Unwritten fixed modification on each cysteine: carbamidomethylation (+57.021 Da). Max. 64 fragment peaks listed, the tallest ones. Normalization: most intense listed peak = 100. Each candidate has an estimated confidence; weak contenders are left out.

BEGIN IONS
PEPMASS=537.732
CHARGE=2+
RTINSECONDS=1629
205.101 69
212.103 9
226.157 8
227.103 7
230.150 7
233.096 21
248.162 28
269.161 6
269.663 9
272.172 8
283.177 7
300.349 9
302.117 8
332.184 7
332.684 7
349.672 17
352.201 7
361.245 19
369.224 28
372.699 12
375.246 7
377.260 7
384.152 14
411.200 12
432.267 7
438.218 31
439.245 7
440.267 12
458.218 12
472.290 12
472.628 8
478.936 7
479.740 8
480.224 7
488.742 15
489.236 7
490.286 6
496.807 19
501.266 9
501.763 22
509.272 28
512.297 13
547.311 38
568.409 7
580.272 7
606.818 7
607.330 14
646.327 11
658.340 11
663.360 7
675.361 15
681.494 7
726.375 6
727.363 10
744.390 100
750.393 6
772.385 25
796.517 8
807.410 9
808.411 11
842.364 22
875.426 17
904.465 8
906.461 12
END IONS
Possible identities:
  TMS[Phospho]QGEITK | near certain, 99%
Calculated mass: 1073.4464 Da; Explained intensity: 45%; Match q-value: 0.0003; Order not shown by the fragments: T1-M2, T8-K9
Interpreted peaks:
ion	m/z
y2 +TK	248.16
y3 +I	361.25
y4 +E	490.29
y5 +G	547.31
y6 +Q	675.36
y7 +S[Phospho]	842.36
b2 +TM	233.10
y2-18	230.15
y6-17	658.34
y7-98	744.39
y7-98^2	372.70
y8-98	875.43
y8-98^2	438.22
b3-98	302.12
a2	205.10
precursor-98^2	488.74

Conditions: The origin of the sample is Homo sapiens. Conditions of this sample: strain: Jurkat (CD22BBz CAR clone) co-incubated with NALM6; material: cells; time: 15 min co-incubation; extract: phosphopeptides (TiO2 and Fe-NTA enrichment); fraction: high pH fraction 6. Protein digestion was performed with trypsin. Setup: Q Exactive HF-X, HCD.